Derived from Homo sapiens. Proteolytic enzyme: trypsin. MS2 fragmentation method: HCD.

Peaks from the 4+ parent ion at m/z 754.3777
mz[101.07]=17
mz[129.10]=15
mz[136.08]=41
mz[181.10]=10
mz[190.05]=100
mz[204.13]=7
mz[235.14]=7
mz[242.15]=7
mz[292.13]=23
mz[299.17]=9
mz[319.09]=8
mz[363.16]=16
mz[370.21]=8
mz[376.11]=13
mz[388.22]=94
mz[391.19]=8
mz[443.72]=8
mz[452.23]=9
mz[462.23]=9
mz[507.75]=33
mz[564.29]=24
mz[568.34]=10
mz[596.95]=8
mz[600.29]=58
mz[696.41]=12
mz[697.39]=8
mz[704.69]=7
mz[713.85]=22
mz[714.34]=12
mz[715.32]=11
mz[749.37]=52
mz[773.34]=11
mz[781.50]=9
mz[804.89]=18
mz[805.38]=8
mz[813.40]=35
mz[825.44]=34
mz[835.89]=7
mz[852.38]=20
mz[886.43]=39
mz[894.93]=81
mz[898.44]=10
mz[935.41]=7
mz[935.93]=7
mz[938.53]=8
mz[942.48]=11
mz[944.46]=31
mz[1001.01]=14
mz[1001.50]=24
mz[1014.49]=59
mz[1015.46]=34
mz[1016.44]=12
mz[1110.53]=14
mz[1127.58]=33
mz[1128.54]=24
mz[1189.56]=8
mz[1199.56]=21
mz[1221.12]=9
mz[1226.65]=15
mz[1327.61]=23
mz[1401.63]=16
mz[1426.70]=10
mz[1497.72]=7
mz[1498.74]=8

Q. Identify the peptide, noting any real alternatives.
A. (ac)-M(ox)EGAKPTLQLVYQAVQALYHDPDPSGK (confidence 99%)

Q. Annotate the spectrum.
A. immonium Q = 101.07; y1-H2O = 129.10; immonium Y = 136.08; b1 = 190.05; y2 = 204.13; int(LQ) = 242.15; int(YQ) = 292.13; int(QAV) = 299.17; b2 = 319.09; int(YQA) = 363.16; y4-H2O = 370.21; b3 = 376.11; y4 = 388.22; b8 2+ = 443.72; int(VYQA) = 462.23; b9 2+ = 507.75; b10 2+ = 564.29; y16 3+ = 596.95; y6 = 600.29; y13 2+ = 713.85; y7 = 715.32; y14 2+ = 749.37; b7 = 773.34; y15-NH3 2+ = 804.89; y15 2+ = 813.40; y8 = 852.38; b8 = 886.43; y16 2+ = 894.93; y17-NH3 2+ = 935.93; y26 3+ = 942.48; y17 2+ = 944.46; y18 2+ = 1001.01; y18 2+ isotope = 1001.50; b9 = 1014.49; y9 = 1015.46; y10-H2O = 1110.53; b10 = 1127.58; y10 = 1128.54; y11 = 1199.56; b11 = 1226.65; y12 = 1327.61; y13 = 1426.70; y14 = 1497.72; y14 isotope = 1498.74